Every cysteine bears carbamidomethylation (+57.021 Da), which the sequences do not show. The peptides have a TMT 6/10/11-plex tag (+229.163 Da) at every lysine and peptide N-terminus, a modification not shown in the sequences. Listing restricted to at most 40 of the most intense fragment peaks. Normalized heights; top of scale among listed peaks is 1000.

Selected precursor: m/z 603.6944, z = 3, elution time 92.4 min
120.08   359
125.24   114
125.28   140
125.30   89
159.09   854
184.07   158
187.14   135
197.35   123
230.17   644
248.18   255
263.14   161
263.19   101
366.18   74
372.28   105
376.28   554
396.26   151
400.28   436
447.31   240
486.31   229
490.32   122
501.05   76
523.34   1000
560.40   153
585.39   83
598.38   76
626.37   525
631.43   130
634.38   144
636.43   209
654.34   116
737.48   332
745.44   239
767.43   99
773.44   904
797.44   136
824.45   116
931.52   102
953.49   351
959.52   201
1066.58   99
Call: GIPEFWLTIFK, 0.99
Modified residues: only the fixed ones
Elemental formula: C85[13C]8H139N15[15N]2O19
Explained intensity: 65%
Bonds covered: 8 of 10
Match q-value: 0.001
Species: Gadus morhua
Observed mass: 1808.061 Da
What each peak is:
m/z 120.08: imm F
m/z 159.09: imm W
m/z 230.17: tag ion
m/z 372.28: a2
m/z 376.28: y1
m/z 400.28: b2
m/z 523.34: y2
m/z 598.38: a4
m/z 626.37: b4
m/z 636.43: y3
m/z 737.48: y4
m/z 745.44: a5
m/z 773.44: b5
m/z 931.52: a6
m/z 959.52: b6

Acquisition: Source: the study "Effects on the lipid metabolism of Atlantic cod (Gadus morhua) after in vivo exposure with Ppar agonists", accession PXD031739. organism=Gadus morhua. Recorded for this sample: material: liver. Proteins were digested with trypsin. Measured on Q Exactive (HCD).